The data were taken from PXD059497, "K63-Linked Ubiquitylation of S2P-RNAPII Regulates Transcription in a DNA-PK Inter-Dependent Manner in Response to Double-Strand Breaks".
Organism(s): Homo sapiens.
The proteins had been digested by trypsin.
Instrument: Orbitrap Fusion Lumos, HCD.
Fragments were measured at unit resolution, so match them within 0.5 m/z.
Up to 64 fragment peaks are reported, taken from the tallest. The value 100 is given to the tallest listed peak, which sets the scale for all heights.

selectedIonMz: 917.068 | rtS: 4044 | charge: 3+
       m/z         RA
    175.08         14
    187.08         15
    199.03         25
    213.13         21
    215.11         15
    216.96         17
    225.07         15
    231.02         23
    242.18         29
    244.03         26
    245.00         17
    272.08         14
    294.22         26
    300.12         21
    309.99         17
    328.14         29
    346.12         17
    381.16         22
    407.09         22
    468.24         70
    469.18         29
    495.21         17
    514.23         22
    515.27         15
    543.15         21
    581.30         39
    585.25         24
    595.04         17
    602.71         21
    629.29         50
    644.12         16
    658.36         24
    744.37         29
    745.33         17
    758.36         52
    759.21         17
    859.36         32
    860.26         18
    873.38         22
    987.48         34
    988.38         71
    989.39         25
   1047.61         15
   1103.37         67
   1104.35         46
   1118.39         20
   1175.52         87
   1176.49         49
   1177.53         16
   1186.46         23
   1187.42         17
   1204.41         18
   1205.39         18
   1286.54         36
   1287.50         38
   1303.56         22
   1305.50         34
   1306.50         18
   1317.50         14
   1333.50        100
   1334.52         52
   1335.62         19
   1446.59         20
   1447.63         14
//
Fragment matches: [(272.08, "b2+"), (294.22, "y2+"), (381.16, "y3+"), (468.24, "y4+"), (469.18, "y4+ isotope"), (514.23, "b4+"), (581.30, "y5+"), (602.71, "b10++"), (629.29, "b5+"), (658.36, "b11-H2O++"), (744.37, "y6+"), (745.33, "y6+ isotope"), (758.36, "b6+"), (759.21, "b6+ isotope"), (859.36, "b7+"), (860.26, "b7+ isotope"), (987.48, "y8+"), (988.38, "b8+"), (989.39, "b8+ isotope"), (1103.37, "b9+"), (1104.35, "b9+ isotope"), (1118.39, "y19++ or y9+"), (1175.52, "y10+"), (1176.49, "y10+ isotope"), (1186.46, "b10-H2O+"), (1204.41, "b10+"), (1303.56, "y11+"), (1317.50, "y22++"), (1333.50, "b11+"), (1334.52, "b11+ isotope"), (1446.59, "b12+"), (1447.63, "b12+ isotope")]
Proposed sequence: DRNQDETEDTELQGMNEYLSSFK
Estimated confidence: 99%
Elemental formula: C113H173N31O47S
Explained intensity: 63%
Backbone bonds with an ion: 18 of 22
Specificity: one end was not made by the enzyme